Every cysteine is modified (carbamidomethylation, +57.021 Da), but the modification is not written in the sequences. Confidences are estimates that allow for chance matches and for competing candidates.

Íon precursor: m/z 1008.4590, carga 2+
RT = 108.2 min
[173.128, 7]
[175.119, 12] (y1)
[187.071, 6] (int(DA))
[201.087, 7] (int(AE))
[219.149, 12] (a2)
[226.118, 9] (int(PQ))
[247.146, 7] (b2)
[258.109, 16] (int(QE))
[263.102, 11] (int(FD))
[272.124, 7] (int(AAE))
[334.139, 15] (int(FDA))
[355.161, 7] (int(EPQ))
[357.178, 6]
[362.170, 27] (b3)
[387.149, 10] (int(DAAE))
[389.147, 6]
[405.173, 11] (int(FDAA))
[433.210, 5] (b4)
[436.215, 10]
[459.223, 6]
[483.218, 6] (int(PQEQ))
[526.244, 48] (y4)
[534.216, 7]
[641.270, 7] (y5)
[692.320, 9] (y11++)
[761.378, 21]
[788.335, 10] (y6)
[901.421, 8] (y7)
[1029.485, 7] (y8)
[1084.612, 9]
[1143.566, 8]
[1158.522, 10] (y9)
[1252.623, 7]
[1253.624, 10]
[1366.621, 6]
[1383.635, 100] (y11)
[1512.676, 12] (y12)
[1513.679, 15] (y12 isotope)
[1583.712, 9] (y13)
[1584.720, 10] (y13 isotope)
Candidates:
  VFDAAEPQEQLFDGYMR: 0.99
PTMs: none
Monoisotopic mass: 2014.9095 Da
Matched intensity: 80%
Precursor neutral mass: 2014.903 Da
Order not fixed by the main ion series: V1-F2, P7-Q8, G14-M16

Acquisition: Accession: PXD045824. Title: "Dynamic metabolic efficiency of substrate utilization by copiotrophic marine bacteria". Species listed for the study: Alteromonas macleodii and Ruegeria pomeroyi DSS-3. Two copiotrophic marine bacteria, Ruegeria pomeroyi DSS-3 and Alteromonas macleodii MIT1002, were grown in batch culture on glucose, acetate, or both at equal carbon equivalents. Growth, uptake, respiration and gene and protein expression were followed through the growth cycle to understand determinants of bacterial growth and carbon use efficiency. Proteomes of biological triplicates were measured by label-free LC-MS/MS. Sample details: strain: DSS-3; material: cells; medium: glucose + acetate. Cleavage enzyme: trypsin. MS used: Orbitrap Fusion.